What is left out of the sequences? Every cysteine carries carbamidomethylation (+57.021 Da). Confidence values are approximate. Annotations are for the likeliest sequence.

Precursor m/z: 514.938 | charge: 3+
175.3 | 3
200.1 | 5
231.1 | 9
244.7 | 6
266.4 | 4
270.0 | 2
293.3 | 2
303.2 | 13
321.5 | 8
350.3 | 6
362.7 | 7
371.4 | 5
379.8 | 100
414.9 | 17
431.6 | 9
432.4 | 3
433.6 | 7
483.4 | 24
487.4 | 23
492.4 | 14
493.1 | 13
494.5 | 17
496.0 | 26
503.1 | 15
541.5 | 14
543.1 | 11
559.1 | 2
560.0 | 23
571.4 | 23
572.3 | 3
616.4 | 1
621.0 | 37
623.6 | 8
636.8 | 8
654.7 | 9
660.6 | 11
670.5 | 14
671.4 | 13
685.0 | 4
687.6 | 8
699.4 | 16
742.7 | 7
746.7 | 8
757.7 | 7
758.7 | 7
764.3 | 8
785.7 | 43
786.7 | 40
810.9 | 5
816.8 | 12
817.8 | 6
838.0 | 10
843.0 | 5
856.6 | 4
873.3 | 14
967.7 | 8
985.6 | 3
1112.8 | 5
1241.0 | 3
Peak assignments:
  175.3 y1
  303.2 y2
  379.8 y6^2
  431.6 y3
  432.4 y3 13C
  483.4 b4-NH3
  541.5 y4-H2O
  571.4 b5
  572.3 b5 13C
  621.0 b11^2
  670.5 b6
  687.6 y5
  785.7 b7
  856.6 b8
  873.3 y7
  1112.8 b10
Candidate: REE[Methyl]AAVDAQQQKR
P(correct): 0.40
Other possibilities: RE[Methyl]EAAVDAQQQKR 0.40; R[Methyl]EEAAVDAQQQKR 0.05
Positional isomers that this scan does not fully resolve.
Source protein: Plectin (PLEC, Q15149)
Neutral mass: 1541.792 Da

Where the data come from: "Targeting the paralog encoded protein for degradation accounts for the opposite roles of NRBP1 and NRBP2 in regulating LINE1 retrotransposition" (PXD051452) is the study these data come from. The sample originates from Homo sapiens. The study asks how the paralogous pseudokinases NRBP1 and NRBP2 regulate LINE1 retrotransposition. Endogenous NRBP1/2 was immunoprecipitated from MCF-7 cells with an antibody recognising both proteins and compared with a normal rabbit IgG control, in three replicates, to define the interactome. Enzymatic digestion was performed using trypsin. Fragments were measured at unit resolution, so match them within 0.5 m/z.